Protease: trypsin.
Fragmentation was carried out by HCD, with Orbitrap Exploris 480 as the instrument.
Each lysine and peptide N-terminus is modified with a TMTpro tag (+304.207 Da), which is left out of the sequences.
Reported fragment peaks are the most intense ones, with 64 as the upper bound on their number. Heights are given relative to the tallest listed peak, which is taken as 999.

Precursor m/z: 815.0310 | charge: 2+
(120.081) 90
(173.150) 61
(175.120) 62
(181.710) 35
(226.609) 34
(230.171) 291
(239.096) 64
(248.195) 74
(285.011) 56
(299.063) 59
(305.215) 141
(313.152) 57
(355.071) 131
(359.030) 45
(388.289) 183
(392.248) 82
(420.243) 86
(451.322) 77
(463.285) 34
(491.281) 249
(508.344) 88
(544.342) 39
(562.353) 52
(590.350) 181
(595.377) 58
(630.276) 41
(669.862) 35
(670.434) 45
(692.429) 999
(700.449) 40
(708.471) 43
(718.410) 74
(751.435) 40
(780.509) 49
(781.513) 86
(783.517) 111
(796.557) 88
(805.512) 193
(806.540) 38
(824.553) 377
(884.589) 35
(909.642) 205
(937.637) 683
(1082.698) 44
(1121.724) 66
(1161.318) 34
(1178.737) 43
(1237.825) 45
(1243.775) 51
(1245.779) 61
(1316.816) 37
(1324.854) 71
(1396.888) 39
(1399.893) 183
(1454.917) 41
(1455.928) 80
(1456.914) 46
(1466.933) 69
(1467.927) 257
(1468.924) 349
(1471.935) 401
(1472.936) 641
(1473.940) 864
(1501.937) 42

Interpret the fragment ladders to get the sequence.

Precursor at m/z 815.0310 and 2+, hence neutral mass 1628.047 Da.

Take water plus a proton (19.018) as the start and read the y series from the C-terminus:
y1 451.322: +432.304 = K(+304.21)
y2 508.344: +57.022 = G
y3 595.377: +87.033 = S
y4 692.429: +97.052 = P
y5 805.512: +113.083 = L/I
y6 1237.825: +432.313 = K(+304.21)
Gap from the last y ion to MH+: 391.23 = S with the terminal +304.21

b-ion series, N-terminus onward, starting at 1.007 (a proton):
b1 392.248: +391.241 = S with the terminal +304.21
b2 824.553: +432.305 = K(+304.21)
b3 937.637: +113.084 = L/I
b5 1121.724: +184.087 = a gap that fits P + S (order open)
b6 1178.737: +57.013 = G
From the last b ion up to MH+ less water: 432.31 = K(+304.21)

For the matched peptide, SKLPSGK, the calculated mass is 1628.044 Da. The masses do not tell L from I, so that choice is not read from the ladders.

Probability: 99%
Interpreted peaks: whole tag at 305.215 | b1 at 392.248 | y1 at 451.322 | y2 at 508.344 | y3 at 595.377 | y4 at 692.429 | a2 at 796.557 | y5 at 805.512 | b2-H2O at 806.540 | b2 at 824.553 | a3 at 909.642 | b3 at 937.637 | b5 at 1121.724 | b6 at 1178.737 | y6 at 1237.825